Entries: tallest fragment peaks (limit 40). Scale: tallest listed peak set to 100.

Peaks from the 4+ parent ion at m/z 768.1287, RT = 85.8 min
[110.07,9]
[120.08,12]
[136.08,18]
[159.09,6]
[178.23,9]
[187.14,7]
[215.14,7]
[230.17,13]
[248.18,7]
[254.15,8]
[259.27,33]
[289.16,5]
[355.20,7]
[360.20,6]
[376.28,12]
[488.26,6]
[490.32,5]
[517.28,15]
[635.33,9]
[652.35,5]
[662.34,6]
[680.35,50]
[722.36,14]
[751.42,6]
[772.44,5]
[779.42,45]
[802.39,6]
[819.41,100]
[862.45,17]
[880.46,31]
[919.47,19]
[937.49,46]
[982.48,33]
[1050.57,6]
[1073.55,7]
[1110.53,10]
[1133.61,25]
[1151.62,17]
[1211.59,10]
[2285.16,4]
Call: [TMT6plex]-EASYVTGITLFADGGM[Oxidation]TQYPSFQAGRG
Match probability: 99%
Modified residues: a TMT 6/10/11-plex tag on the N-terminus and oxidation on M16 | Molecular formula: C133[13C]4H206N33[15N]O44S | Error: +3.4 ppm | Share of listed intensity explained: 83% | Bond coverage: 16 of 26 | Stretches of unproven order: E1-S3, L10-M16, G25-G27
Fragment annotation:
imm(F)	120.08
imm(Y)	136.08
internal IT-CO	187.14
internal IT	215.14
tag ion	230.17
y3	289.16
y4	360.20
y5	488.26
b3	517.28
y6	635.33
a4	652.35
b4-H2O	662.34
b4	680.35
y7	722.36
a5	751.42
b5	779.42
y8-NH3	802.39
y8	819.41
b6-H2O	862.45
b6	880.46
b7-H2O	919.47
b7	937.49
y9	982.48
b8	1050.57
y10	1110.53
b9-H2O	1133.61
b9	1151.62
y11	1211.59

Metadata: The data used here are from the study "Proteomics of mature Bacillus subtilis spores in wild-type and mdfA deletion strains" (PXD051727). The sample derives from Bacillus subtilis PY79. Sample details: strain: PY79; material: mature spores; extract: high pH reversed-phase peptide fraction; fraction: 4. Peptides were produced with trypsin as the protease. For these measurements the instrument was Orbitrap Fusion.